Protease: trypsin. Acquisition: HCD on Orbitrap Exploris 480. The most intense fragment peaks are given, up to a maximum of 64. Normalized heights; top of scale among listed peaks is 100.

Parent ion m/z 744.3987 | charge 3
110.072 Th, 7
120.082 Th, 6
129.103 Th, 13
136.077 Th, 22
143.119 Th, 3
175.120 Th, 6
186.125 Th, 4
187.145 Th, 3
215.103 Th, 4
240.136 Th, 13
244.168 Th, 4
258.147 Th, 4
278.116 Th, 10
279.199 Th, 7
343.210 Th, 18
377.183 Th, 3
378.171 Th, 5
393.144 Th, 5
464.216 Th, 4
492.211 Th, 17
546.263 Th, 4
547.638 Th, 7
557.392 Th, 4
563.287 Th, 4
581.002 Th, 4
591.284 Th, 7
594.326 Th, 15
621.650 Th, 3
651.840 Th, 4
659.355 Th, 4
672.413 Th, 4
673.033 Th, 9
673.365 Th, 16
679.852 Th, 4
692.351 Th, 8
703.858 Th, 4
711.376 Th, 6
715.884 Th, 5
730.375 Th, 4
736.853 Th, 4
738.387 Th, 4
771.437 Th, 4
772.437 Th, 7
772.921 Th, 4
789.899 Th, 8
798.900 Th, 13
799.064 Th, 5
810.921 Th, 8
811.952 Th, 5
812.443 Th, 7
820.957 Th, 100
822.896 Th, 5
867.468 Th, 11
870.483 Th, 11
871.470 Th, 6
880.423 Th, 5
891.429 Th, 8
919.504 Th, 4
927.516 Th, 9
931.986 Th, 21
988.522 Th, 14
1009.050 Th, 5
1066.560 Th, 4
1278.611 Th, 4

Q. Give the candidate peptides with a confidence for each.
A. VDYNVPLKDGEITDDLRIR (0.99)

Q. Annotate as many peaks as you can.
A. 136.077 (imm(Y)); 175.120 (y1); 215.103 (b2); 278.116 (internal YN); 279.199 (y4^2); 377.183 (internal YNV); 378.171 (b3); 393.144 (internal DYN); 464.216 (a4); 492.211 (b4); 557.392 (y4); 563.287 (a5); 591.284 (b5); 594.326 (y10^2); 651.840 (y11^2); 672.413 (y5); 673.033 (y17^3); 673.365 (y17^3 M+1); 711.376 (y18^3); 715.884 (y12^2); 738.387 (precursor-18^3); 772.437 (y13^2); 811.952 (y14-18^2); 812.443 (y14-17^2); 820.957 (y14^2); 870.483 (y15^2); 871.470 (y7-17); 927.516 (y16^2); 1009.050 (y17^2); 1066.560 (y18^2)